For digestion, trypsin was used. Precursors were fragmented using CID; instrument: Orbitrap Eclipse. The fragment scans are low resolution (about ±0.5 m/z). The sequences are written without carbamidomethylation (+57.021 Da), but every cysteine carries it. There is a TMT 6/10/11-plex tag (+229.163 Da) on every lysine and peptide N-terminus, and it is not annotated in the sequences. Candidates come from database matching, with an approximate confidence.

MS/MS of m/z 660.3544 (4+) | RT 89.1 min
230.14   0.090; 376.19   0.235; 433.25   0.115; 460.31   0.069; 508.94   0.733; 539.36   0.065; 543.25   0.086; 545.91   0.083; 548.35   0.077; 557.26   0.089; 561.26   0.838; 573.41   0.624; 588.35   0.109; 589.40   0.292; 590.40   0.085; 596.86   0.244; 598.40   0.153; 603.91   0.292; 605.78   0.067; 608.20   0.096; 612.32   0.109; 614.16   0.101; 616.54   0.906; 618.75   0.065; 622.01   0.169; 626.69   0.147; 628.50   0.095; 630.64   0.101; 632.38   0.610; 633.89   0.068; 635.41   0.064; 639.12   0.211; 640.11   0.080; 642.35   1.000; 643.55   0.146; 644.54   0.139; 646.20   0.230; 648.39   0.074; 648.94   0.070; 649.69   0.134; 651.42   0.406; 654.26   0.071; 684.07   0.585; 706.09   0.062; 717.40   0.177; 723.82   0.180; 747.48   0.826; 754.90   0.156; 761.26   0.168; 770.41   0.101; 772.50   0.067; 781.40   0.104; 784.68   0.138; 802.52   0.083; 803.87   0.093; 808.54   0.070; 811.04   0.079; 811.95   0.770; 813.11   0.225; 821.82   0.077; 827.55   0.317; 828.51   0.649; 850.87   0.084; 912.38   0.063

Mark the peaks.
376.19 (y1 +K); 589.40 (y3 +NV); 508.94 (y7²⁺); 630.64 (y9²⁺ +DE); 723.82 (y10²⁺ +W); 781.40 (y11²⁺ +D); 608.20 (b4); 808.54 (b6 +LS); 539.36 (b8²⁺ +IR); 596.86 (b9²⁺ +D); 747.48 (b11²⁺ +WD); 811.95 (b12²⁺ +E); 684.07 (b16³⁺); 772.50 (y11-H2O²⁺); 573.41 (y12³⁺ or y8²⁺); 761.26 (y5 or y17³⁺); 590.40 (y3 M+1)

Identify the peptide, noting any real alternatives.
GAYSLSIRDWDEVRGDNVK, probability 99%

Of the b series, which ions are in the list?
b4, b6, b8, b9, b11, b12 and b16.